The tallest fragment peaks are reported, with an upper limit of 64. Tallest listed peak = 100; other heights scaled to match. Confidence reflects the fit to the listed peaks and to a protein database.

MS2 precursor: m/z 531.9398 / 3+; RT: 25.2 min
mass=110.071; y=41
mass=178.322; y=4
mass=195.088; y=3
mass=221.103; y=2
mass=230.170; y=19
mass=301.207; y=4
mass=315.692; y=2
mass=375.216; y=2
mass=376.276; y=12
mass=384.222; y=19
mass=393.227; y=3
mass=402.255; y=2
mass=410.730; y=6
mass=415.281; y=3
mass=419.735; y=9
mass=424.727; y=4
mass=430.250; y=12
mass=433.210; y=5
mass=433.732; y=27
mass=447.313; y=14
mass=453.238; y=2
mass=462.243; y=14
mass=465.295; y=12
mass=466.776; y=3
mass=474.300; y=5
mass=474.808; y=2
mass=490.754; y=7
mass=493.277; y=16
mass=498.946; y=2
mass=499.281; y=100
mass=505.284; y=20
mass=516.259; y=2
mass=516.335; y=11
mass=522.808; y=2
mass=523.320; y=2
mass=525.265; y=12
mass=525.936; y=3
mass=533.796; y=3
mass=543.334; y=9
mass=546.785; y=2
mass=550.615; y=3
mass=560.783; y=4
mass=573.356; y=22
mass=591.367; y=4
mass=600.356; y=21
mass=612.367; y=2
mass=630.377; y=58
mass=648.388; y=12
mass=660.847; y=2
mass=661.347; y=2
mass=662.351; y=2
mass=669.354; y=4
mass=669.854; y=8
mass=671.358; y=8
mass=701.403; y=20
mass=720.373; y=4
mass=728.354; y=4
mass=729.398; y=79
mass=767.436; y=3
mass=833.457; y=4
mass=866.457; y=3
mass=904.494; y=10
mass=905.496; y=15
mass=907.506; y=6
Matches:
1) [TMT6plex]-AELGEHGGS[Phospho]AK[TMT6plex] 99%
Chemical formula: C59[13C]8H111N16[15N]2O24P | Precursor error: +0.7 ppm | Bond coverage: 10 of 10 | Neutral mass: 1592.798 Da | Order taken from the database: none
Labelled peaks: 376.276 is y1, 447.313 is y2, 728.354 is y5, 433.210 is y6²⁺, 301.207 is b1, 430.250 is b2, 543.334 is b3, 600.356 is b4, 729.398 is b5, 866.457 is b6, 433.732 is b6²⁺, 462.243 is b7²⁺, 490.754 is b8²⁺, 516.335 is y3-H3PO4, 573.356 is y4-H3PO4, 630.377 is y5-H3PO4, 315.692 is y5-H3PO4²⁺, 767.436 is y6-H3PO4, 384.222 is y6-H3PO4²⁺, 533.796 is y9-H3PO4²⁺, 424.727 is b6-H2O²⁺, 453.238 is b7-H2O²⁺, 525.265 is b9-H3PO4²⁺, 560.783 is b10-H3PO4²⁺, 402.255 is a2, 701.403 is a5, 499.281 is precursor-H3PO4³⁺, 525.936 is precursor-H2O³⁺, 195.088 is int HG, 110.071 is Imm-H, 230.170 is intact tag

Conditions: The sample under study is from Mus musculus. Recorded for this sample: strain: C57BL/6J; material: quadriceps muscle; extract: TiO2 phosphopeptide enrichment (acetyl-lysine flow-through); sex: male; mixed groups: young, aged, aged + Corylin, pooled reference. Enzyme used for proteolysis: trypsin. Tandem mass spectra were obtained on Orbitrap Fusion Lumos.